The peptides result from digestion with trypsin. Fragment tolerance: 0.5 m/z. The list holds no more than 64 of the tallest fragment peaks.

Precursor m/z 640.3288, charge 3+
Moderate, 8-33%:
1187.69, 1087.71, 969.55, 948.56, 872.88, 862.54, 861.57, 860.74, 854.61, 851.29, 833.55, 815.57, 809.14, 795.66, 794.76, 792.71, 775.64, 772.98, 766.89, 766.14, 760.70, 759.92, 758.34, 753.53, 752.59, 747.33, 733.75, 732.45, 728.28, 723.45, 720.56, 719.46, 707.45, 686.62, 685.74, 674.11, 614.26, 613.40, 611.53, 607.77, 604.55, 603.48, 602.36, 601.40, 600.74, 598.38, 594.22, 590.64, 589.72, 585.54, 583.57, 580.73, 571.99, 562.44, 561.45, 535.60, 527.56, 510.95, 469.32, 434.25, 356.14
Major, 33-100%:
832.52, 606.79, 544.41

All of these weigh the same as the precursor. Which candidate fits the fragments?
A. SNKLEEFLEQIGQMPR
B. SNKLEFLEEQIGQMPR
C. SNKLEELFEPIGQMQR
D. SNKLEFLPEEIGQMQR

Answer: D (SNKLEFLPEEIGQMQR). Tally of matched b and y ions: 4 for A, 9 for B, 10 for C and 16 for D.

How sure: almost certain
Fragment annotation: y3 = 434.25 | y4 = 562.44 | y6 = 732.45 | y7 = 861.57 | y9 = 1087.71 | y13++ = 795.66 | b6 = 719.46 | b7 = 832.52 | b10 = 1187.69 | b14++ = 809.14 | y5-NH3 = 602.36 | y9++ or y4-H2O = 544.41 | y5-NH3 M+1 = 603.48 | b6 M+1 = 720.56 | b7 M+1 = 833.55 | y7 M+1 = 862.54